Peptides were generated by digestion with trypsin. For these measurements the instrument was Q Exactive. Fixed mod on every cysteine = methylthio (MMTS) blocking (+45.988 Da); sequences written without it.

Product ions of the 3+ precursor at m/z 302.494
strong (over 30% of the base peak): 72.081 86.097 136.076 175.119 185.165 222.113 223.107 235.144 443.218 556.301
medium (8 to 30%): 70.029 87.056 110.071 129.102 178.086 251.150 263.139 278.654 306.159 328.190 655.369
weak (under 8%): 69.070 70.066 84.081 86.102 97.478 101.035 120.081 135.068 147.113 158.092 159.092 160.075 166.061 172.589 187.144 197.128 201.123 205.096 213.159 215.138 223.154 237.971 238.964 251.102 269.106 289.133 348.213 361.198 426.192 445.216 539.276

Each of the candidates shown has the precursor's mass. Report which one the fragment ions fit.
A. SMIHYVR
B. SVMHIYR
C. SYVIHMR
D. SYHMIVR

Answer: C
The b and y ion matches total 1 for A, 1 for B, 9 for C and 4 for D.

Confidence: very high, 99%
Ions assigned:
| m/z | ion |
|---|---|
| 223.107 | a(2)+ |
| 136.076 | imm(Y) |
| 443.218 | y(3)+ |
| 86.097 | imm(L/I) |
| 556.301 | y(4)+ |
| 222.113 | y(3)++ |
| 72.081 | imm(V) |
| 235.144 | int. YV-CO |
| 185.165 | int. VI-CO |
| 175.119 | y(1)+ |
| 306.159 | y(2)+ |
| 110.071 | imm(H) |
| 278.654 | y(4)++ |
| 263.139 | int. YV |
| 328.190 | y(5)++ |
| 251.150 | int. IH |
| 655.369 | y(5)+ |
| 426.192 | y(3)-NH3+ |
| 251.102 | b(2)+ |
| 269.106 | int. HM |
| 213.159 | int. VI |
| 289.133 | y(2)-NH3+ |
| 539.276 | y(4)-NH3+ |
| 223.154 | int. IH-CO |
| 158.092 | y(1)-NH3+ |